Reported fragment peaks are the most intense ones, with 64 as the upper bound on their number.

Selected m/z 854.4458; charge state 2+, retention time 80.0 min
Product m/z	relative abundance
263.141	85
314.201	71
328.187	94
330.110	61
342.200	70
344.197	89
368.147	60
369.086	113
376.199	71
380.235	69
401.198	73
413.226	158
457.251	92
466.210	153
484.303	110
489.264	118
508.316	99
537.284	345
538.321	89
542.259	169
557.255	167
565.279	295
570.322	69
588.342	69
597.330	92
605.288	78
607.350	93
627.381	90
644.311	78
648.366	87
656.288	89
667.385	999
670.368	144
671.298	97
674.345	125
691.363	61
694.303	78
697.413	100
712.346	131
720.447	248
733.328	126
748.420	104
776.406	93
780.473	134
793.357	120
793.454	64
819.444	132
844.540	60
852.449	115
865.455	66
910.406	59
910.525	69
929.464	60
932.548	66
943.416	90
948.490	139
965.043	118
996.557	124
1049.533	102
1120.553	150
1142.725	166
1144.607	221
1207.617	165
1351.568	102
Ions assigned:
ion	m/z
int(PVF)	344.197
y4	457.251
b4	466.210
a5	537.284
b5	565.279
y6	667.385
y12++	670.368
b6	712.346
y7	780.473
b8-H2O	910.406
y9	996.557
b10-H2O	1120.553
Putative IDs:
* (pyro)-QWAPVFSELPLGPQR (0.99)
Mods: cyclisation to pyroglutamate on the N-terminus
Chemical formula: C81H118N20O21
Monoisotopic mass: 1706.8780 Da
Error: -0.6 ppm
Matched intensity: 34%
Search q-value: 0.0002
Precursor neutral mass: 1706.877 Da
Order not shown by the fragments: Q1-A3, S7-E8, P10-L11, G12-R15

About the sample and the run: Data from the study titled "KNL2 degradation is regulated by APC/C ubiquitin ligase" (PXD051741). Taxonomy: Arabidopsis thaliana. Sample conditions: extract: IgG bead affinity purification, in-gel tryptic digest. Proteins were cut into peptides with trypsin. Run on maXis.